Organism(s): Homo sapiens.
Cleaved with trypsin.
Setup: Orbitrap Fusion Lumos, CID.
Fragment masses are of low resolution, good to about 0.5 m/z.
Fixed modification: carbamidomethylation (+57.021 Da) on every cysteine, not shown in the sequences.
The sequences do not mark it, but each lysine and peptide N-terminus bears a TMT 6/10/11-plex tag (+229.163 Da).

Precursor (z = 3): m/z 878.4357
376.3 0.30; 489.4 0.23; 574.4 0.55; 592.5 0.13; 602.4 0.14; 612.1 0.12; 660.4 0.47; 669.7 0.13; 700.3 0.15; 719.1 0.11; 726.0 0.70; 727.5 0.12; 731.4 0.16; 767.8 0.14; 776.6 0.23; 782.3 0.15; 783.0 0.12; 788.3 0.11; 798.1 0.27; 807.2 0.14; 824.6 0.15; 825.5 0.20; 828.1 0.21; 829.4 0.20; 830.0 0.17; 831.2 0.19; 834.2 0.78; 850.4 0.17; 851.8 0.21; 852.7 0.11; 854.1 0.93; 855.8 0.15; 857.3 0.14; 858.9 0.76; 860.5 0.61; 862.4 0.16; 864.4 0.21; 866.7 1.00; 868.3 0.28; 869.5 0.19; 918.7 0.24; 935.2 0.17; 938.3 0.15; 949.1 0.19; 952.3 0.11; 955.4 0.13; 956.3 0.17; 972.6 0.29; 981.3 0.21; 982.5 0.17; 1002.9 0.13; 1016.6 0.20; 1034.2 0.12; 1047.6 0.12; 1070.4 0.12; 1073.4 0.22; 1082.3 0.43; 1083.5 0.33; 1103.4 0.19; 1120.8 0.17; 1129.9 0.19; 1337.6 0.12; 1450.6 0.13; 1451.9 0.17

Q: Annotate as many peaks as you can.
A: 376.3 y1, 574.4 y3, 592.5 y9 2+, 660.4 b10-H2O 2+, 669.7 b10 2+, 700.3 y5-H3PO4, 726.0 b11 2+, 776.6 y13 2+, 782.3 b12 2+, 788.3 b5, 850.4 y14 2+, 858.9 b14-H2O 2+, 868.3 b14 2+, 918.7 b15 2+, 956.3 y7, 972.6 y8-H3PO4, 981.3 b17-H3PO4 2+, 1070.4 y8, 1082.3 b7, 1083.5 b7 isotope, 1129.9 b19 2+, 1337.6 b10, 1450.6 b11

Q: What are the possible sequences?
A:
* DSLNEM[Oxidation]FPSAILNGTGS[Phospho]PTK, near certain

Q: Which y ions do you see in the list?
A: y1, y3, y7, y8, y9, y13 and y14.